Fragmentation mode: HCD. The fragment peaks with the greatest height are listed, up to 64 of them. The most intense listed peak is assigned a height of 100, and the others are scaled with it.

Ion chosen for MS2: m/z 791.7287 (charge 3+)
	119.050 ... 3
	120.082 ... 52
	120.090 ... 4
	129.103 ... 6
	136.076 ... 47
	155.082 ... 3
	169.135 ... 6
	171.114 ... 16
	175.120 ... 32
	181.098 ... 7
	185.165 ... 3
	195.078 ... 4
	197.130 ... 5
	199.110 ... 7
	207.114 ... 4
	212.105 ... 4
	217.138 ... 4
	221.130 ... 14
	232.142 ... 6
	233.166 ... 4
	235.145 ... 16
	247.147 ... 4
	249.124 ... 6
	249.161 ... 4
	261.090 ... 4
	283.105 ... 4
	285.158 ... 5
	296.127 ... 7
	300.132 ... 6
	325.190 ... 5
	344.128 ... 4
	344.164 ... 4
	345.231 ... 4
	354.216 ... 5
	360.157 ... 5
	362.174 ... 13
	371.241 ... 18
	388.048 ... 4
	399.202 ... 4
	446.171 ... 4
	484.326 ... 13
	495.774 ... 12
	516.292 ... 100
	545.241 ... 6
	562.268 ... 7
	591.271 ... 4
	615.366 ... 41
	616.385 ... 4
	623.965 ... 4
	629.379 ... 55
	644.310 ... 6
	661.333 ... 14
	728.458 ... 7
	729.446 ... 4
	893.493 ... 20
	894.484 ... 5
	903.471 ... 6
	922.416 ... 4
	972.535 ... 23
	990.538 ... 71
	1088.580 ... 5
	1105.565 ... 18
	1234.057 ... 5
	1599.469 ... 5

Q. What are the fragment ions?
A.
175.12: y1
232.14: y2
345.23: y3
516.29: y5
629.38: y6
893.49: y8
990.54: y9
495.77: y9++
1105.57: y10
562.27: b5
661.33: b6
972.54: y9-H2O
360.16: b3-NH3
545.24: b5-NH3
644.31: b6-NH3
235.15: a2
171.11: internal IG
181.10: internal PT-H2O
199.11: internal PT
221.13: internal TF-CO
247.15: internal FV
249.12: internal TF
261.09: internal ME
285.16: internal GQV
300.13: internal NGQ
362.17: internal FVD
399.20: internal NGQV
120.08: Imm-F
136.08: Imm-Y

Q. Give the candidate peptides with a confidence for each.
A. VYNGQVMETFVDPTYIGNIGR
Estimated probability: 99%

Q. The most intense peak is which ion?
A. m/z 516.292 is labelled y5, which refers to the last 5 residues (GNIGR), charge 1+.